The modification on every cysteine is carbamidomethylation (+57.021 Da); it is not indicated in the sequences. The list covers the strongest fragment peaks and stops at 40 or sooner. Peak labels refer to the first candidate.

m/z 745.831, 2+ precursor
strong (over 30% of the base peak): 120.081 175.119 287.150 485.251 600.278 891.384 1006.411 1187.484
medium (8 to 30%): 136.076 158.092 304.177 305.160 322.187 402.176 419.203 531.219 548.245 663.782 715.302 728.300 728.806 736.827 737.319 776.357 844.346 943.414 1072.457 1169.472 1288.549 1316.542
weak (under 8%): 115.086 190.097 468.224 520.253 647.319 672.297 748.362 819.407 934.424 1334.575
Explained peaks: 175.12 [y1], 322.19 [y2], 485.25 [y3], 600.28 [y4], 715.30 [y5], 844.35 [y6], 943.41 [y7], 1072.46 [y8], 1187.48 [y9], 672.30 [y10²⁺], 304.18 [b2], 419.20 [b3], 548.25 [b4], 647.32 [b5], 776.36 [b6], 891.38 [b7], 1006.41 [b8], 1169.47 [b9], 1316.54 [b10], 158.09 [y1-NH3], 305.16 [y2-NH3], 468.22 [y3-NH3], 663.78 [y10-NH3²⁺], 287.15 [b2-NH3], 402.18 [b3-NH3], 531.22 [b4-NH3], 520.25 [a4], 748.36 [a6], 1288.55 [a10], 736.83 [p-H2O²⁺], 737.32 [p-NH3²⁺], 120.08 [imm. F], 136.08 [imm. Y]
Call: FRDEVEDDYFR, 99%
Elemental formula: C66H91N17O23
Calculated monoisotopic mass: 1489.6474 Da
Bond coverage: 10 of 10
Measured neutral mass: 1489.647 Da

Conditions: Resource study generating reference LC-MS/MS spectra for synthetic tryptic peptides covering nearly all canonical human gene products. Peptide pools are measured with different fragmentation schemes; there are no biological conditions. Sample conditions: run type: standard. Tandem mass spectra were obtained by HCD. The peptides are synthetic standards.